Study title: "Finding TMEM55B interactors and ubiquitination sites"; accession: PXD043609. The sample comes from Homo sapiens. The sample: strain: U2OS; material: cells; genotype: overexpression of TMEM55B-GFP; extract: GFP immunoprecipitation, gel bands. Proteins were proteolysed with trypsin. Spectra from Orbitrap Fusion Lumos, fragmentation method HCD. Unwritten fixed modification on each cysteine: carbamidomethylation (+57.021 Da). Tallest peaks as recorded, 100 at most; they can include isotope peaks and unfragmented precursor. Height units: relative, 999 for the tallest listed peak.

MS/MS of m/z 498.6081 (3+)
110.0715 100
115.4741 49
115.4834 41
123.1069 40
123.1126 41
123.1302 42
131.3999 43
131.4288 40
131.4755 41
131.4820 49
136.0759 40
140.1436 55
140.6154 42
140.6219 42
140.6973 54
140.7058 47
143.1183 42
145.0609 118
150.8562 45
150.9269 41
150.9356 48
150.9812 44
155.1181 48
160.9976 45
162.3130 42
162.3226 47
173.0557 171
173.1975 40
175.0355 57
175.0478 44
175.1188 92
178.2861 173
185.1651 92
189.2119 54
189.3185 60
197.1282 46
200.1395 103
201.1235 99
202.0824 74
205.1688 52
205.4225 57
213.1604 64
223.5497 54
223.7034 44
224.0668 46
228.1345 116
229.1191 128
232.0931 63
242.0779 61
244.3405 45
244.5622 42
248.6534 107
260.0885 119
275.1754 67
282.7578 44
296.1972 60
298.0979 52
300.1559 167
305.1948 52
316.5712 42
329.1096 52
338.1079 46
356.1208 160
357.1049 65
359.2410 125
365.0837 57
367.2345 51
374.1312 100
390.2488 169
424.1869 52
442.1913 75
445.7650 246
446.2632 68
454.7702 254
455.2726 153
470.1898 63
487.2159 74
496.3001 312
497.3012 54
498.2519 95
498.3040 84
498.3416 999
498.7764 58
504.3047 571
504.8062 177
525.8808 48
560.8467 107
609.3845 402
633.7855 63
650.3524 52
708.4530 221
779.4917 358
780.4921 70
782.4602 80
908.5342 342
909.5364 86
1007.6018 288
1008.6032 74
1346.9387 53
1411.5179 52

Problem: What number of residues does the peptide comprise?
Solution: Length: 14 residues.

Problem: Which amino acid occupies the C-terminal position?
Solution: Arginine (R)

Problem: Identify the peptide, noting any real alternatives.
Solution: DGSNIVEAVLHLAR (secure)

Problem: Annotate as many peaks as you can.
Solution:
* 504.3047 = y9(2+)
* 609.3845 = y5
* 779.4917 = y7
* 908.5342 = y8
* 496.3001 = y4
* 1007.6018 = y9
* 454.7702 = y8(2+)
* 445.7650 = y8-H2O(2+)
* 708.4530 = y6
* 504.8062 = y9(2+) isotope
* 173.0557 = b2
* 390.2488 = y7(2+)
* 300.1559 = VEA internal
* 356.1208 = b4-H2O
* 455.2726 = y8(2+) isotope
* 229.1191 = VE internal
* 359.2410 = y3
* 260.0885 = b3
* 145.0609 = a2
* 228.1345 = NI internal
* 560.8467 = y10(2+)
* 248.6534 = y4(2+)
* 200.1395 = NI-CO internal
* 374.1312 = b4
* 110.0715 = imm. H
* 201.1235 = VE-CO internal
* 185.1651 = IV-CO internal
* 175.1188 = y1
* 909.5364 = y8 isotope
* 202.0824 = SN internal
* 487.2159 = b5
* 1008.6032 = y9 isotope
* 780.4921 = y7 isotope
* 446.2632 = y8-H2O(2+) isotope
* 357.1049 = b4-NH3
* 213.1604 = IV internal
* 470.1898 = b5-NH3
* 232.0931 = a3
* 242.0779 = b3-H2O
* 497.3012 = y4 isotope
* 305.1948 = y5(2+)

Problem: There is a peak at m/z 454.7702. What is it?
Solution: What appears at m/z 454.7702 is y8(2+), namely the last 8 residues (EAVLHLAR), charge 2+.